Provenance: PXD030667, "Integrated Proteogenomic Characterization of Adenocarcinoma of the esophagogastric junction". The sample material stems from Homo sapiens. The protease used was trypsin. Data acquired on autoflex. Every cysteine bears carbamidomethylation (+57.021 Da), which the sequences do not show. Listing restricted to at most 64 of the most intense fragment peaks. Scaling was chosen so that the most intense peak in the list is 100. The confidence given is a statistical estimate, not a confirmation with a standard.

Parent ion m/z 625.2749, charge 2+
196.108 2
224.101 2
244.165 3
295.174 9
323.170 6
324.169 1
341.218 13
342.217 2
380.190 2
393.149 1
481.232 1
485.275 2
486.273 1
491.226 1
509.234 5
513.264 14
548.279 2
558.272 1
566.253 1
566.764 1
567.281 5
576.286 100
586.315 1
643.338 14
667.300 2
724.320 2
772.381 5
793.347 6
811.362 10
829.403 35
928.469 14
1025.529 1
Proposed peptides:
1) GS[+79.9663]PVGEGTGSPPK (almost certain)
Modified residues: phosphorylation on S2
Chemical formula: C49H81N14O22P
Monoisotopic mass: 1248.5387 Da
Explained intensity: 87%
Protein's organism: Homo sapiens
Precursor neutral mass: 1248.535 Da
Stretches of unproven order: G1-S2, G9-S10, P12-K13
Identified fragments: b3-H3PO4 (224.101); y2 (244.165); b4-H3PO4 (323.170); y3 (341.218); b5-H3PO4 (380.190); y5 (485.275); b6-H3PO4 (509.234); y11^2+ (513.264); b7-H3PO4 (566.253); precursor-H3PO4^2+ (576.286); y6 (586.315); y7 (643.338); b8-H3PO4 (667.300); b9-H3PO4 (724.320); y8 (772.381); b10-H3PO4 (811.362); y9 (829.403); y10 (928.469); y11 (1025.529)